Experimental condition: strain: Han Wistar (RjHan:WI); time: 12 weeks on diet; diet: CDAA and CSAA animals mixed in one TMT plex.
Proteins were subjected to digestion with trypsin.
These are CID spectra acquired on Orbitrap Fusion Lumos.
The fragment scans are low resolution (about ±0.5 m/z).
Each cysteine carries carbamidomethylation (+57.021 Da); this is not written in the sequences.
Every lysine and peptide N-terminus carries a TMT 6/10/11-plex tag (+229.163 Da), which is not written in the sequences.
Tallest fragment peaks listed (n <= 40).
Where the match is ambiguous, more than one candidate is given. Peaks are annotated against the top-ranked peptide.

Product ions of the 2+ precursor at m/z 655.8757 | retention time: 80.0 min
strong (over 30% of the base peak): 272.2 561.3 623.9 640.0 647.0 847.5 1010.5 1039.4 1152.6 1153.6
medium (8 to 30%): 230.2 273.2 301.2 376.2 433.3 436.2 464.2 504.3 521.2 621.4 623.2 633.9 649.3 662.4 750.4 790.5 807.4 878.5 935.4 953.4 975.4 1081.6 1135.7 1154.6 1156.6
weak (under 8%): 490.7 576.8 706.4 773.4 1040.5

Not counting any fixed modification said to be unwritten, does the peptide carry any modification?
Nope.

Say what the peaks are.
376.2: y1 +K, 433.3: y2 +G, 504.3: y3 +A, 561.3: y4 +G, 662.4: y5 +T, 790.5: y6 +Q, 847.5: y7 +G, 1010.5: y8 +Y, 301.2: b1 +A, 464.2: b2 +Y, 521.2: b3 +G, 649.3: b4 +Q, 750.4: b5 +T, 807.4: b6 +G, 878.5: b7 +A, 935.4: b8 +G, 773.4: y6-NH3, 436.2: a2, 621.4: a4, 647.0: parent-H2O²⁺

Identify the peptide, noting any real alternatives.
AYGQTGAGK - 0.99

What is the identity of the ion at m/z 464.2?
m/z 464.2 is b2: the first 2 residues (AY), charge 1+.